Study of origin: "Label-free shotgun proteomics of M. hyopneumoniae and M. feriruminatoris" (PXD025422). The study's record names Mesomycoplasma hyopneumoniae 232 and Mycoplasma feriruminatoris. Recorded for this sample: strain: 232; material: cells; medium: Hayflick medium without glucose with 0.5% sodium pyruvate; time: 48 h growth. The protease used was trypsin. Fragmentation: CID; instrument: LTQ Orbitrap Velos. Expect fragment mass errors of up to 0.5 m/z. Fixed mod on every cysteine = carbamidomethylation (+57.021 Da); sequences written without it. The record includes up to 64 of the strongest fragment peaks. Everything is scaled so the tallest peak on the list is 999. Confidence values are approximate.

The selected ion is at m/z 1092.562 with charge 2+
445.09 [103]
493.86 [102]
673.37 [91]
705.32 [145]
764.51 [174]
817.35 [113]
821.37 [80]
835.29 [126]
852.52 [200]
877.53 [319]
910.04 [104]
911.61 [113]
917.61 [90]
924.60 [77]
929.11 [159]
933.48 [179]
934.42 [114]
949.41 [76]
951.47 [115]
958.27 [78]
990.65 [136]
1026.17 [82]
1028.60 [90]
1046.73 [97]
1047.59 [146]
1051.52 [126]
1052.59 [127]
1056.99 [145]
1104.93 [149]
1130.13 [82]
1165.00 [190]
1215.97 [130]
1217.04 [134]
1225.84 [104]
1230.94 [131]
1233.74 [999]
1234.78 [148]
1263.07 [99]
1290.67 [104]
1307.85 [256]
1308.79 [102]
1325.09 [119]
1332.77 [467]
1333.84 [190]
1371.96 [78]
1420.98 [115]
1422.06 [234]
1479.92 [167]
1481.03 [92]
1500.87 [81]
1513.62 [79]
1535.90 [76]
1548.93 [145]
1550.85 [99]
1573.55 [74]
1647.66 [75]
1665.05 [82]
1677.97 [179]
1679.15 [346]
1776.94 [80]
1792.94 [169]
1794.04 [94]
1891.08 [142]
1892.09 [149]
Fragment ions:
  764.51 y6
  877.53 y7 +L
  990.65 y8 +I
  1233.74 y10 +EN
  1332.77 y11 +V
  1479.92 y12 +F
  1550.85 y13 +A
  1665.05 y14 +N
  1794.04 y15 +E
  705.32 b6
  852.52 b7 +F
  951.47 b8 +V
  1307.85 b11 +ENI
  1420.98 b12 +L
  1548.93 b13 +Q
  1677.97 b14 +E
  1891.08 b16 +NV
  933.48 b8-H2O
  1290.67 b11-NH3
  1052.59 a9
  934.42 b8-H2O M+1
  1234.78 y10 M+1
  1308.79 b11 M+1
  1333.84 y11 M+1
  1481.03 y12 M+1
  1892.09 b16 M+1
Putative peptide: NYIENAFVENILQENVFK
Confidence in the match: 0.90
PTMs: none | Matched intensity: 53% | Cleavages seen: 12 of 17 | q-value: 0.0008 | Organism: Mesomycoplasma hyopneumoniae